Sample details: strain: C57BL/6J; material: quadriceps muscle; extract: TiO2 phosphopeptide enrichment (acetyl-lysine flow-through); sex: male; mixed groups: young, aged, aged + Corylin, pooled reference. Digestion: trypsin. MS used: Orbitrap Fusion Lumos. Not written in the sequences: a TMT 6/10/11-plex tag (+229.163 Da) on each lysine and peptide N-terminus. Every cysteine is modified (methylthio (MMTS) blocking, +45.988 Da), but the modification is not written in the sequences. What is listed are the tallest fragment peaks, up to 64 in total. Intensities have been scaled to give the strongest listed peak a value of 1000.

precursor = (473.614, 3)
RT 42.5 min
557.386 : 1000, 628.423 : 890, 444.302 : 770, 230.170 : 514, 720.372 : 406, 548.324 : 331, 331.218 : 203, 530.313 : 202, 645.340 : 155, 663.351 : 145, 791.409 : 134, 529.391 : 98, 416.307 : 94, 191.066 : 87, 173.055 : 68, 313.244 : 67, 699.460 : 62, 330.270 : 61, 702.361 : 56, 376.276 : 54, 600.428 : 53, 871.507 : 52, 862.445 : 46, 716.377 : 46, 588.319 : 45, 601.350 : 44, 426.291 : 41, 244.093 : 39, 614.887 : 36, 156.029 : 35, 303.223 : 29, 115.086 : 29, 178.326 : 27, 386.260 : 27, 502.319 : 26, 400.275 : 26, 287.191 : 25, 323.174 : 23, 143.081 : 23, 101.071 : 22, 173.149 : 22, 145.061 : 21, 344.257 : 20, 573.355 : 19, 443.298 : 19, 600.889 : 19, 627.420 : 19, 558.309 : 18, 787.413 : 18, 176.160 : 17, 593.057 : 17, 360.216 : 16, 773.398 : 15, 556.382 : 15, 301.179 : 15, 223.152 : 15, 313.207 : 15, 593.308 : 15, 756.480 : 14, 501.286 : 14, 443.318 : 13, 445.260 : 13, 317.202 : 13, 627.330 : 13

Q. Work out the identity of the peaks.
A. 191.066 y2+, 548.324 y3+, 663.351 y4+, 720.372 y5+, 791.409 y6+, 862.445 y7+, 331.218 b1+, 444.302 b2+, 557.386 b3+, 628.423 b4+, 699.460 b5+, 756.480 b6+, 871.507 b7+, 614.887 b8++, 173.055 y2-H2O+, 530.313 y3-H2O+, 645.340 y4-H2O+, 323.174 y4-H2O++, 702.361 y5-H2O+, 773.398 y6-H2O+, 426.291 b2-H2O+, 303.223 a1+, 416.307 a2+, 529.391 a3+, 600.428 a4+, 115.086 internal-AA-CO, 143.081 internal-AA, 244.093 internal-AGD, 588.319 internal-DKD, 601.350 internal-AGDK, 230.170 intact tag

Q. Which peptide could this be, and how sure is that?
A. TLLAAGDKDG (confident, 99%)

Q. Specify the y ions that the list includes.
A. y2, y3, y4, y5, y6 and y7.